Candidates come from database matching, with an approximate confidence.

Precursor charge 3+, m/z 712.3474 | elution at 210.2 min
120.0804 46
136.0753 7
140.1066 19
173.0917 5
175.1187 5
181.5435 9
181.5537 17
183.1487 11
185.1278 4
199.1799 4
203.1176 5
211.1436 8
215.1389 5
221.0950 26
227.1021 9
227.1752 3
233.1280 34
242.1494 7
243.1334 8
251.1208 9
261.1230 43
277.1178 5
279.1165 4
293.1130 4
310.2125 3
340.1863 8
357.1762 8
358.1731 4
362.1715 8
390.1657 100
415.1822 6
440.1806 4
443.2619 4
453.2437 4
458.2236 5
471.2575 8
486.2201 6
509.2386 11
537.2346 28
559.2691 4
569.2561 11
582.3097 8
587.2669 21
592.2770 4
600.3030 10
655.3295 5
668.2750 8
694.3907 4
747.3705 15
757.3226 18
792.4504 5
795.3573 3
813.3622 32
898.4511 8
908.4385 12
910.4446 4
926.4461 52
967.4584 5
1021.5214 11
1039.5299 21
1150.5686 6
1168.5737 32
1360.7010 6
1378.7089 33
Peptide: TNGK(+57.02)EPELLEPIPYEFMA
Certainty: very low
Observed mass: 2134.020 Da
Peak annotations:
mz,ion
221.0950,y2
757.3226,y6
967.4584,y8
458.2236,b4
587.2669,b5
813.3622,b7
926.4461,b8
1039.5299,b9
1168.5737,b10
1378.7089,b12
569.2561,b5-H2O
795.3573,b7-H2O
908.4385,b8-H2O
1021.5214,b9-H2O
1150.5686,b10-H2O
1360.7010,b12-H2O
898.4511,a8
340.1863,internal PEL
390.1657,internal PYE
440.1806,internal YEF
471.2575,internal PIPY
582.3097,internal PELLE
120.0804,F immonium
136.0753,Y immonium

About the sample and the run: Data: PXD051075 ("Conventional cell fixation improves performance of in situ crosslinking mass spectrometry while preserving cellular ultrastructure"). Species listed for the study: Escherichia coli and Homo sapiens. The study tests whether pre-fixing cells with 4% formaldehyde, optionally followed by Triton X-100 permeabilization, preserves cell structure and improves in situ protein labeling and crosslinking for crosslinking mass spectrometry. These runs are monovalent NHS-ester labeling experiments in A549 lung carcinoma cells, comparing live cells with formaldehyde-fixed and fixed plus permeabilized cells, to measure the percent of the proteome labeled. The sample: strain: A549; material: cells; treatment: 4% formaldehyde fixation; dose: 1 mM labeling reagent; time: 30 min labeling; medium: Ham's F-12K with 10% FBS. Protease used: trypsin. The mass spectrometer used was Orbitrap Eclipse, with HCD as the fragmentation method.